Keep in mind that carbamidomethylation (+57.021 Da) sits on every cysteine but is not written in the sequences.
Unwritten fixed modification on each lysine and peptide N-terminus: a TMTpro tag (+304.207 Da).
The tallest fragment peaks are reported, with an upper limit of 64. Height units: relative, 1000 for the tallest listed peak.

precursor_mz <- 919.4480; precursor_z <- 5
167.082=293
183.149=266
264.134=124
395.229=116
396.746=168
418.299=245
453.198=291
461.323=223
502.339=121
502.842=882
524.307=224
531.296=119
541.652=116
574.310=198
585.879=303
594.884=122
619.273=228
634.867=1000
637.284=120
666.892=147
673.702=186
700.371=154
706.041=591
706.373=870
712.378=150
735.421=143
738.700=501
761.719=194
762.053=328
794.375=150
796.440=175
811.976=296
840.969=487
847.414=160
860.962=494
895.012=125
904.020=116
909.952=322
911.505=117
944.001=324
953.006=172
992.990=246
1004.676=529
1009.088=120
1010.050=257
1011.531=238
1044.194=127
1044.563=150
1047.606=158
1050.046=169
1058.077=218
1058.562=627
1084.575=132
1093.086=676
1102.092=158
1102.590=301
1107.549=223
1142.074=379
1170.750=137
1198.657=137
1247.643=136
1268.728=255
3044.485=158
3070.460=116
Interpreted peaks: y7++ at 396.746 | y10 +PAS at 1047.606 | y10++ at 524.307 | y13++ +TLA at 666.892 | y14++ +H at 735.421 | y16++ +PN at 840.969 | y22+++ at 794.375 | b1 +I at 418.299 | b3++ +AK at 461.323 | b10++ at 909.952 | y20-H3PO4++ at 1010.050 | y22-H3PO4++ at 1142.074 | b4-H3PO4 at 1004.676 | b4-H3PO4++ at 502.842 | b6-H3PO4 at 1268.728 | b6-H3PO4++ at 634.867 | b9-H3PO4++ at 796.440 | b10-H3PO4++ at 860.962 | b12-H3PO4++ at 953.006 | b12-H2O++ at 992.990 | b14-H3PO4++ at 1058.077 | internal PSPL at 395.229 | internal PPEE at 453.198 | internal PPEEPS at 637.284
Suggested sequence: IAKT[Phospho]PS[Phospho]PPEEPSPLPS[Phospho]PTAS[Phospho]PNHTLAPASPAPVRPR [favoured] or IAKT[Phospho]PS[Phospho]PPEEPS[Phospho]PLPSPTAS[Phospho]PNHTLAPASPAPVRPR [outside chance] or IAKT[Phospho]PS[Phospho]PPEEPSPLPS[Phospho]PT[Phospho]ASPNHTLAPASPAPVRPR [outside chance]
Positional isomers that this scan does not fully resolve.
Measured neutral mass: 4592.204 Da

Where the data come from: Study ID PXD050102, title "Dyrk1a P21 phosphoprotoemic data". This one is from Mus musculus. Recorded for this sample: material: whole brain; time: postnatal day 21; extract: phosphopeptide immunoaffinity enrichment. enzyme=trypsin. Data were collected with HCD fragmentation on Orbitrap Fusion.